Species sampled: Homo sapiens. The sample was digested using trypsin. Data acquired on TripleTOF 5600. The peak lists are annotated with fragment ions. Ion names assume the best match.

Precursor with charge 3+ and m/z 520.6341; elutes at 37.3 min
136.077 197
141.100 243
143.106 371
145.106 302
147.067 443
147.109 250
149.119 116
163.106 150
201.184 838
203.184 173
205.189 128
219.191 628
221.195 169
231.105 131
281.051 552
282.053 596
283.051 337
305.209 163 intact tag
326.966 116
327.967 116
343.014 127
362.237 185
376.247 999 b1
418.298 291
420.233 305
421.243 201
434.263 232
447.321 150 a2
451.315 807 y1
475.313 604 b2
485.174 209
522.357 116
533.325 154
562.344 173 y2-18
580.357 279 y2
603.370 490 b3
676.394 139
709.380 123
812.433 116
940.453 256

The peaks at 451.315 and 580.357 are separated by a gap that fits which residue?
Between the peaks lies a gap of 129.042, matching glutamate (E), for which the residue mass is 129.043.

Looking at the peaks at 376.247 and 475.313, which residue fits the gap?
The step is 99.066; valine (V) has residue mass 99.068 and matches it.

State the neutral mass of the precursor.
Taking the proton mass 1.00728 off the m/z and then multiplying by 3 gives 1558.880 Da.

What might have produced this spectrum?
(+304.21)-AVQFTEEK(+304.21)
ID confidence: 99%
Other contenders: n/a

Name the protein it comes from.
Endophilin-B1 (SH3GLB1, Q9Y371), residues 22 to 29 (not unique: other genes encoding it, 1).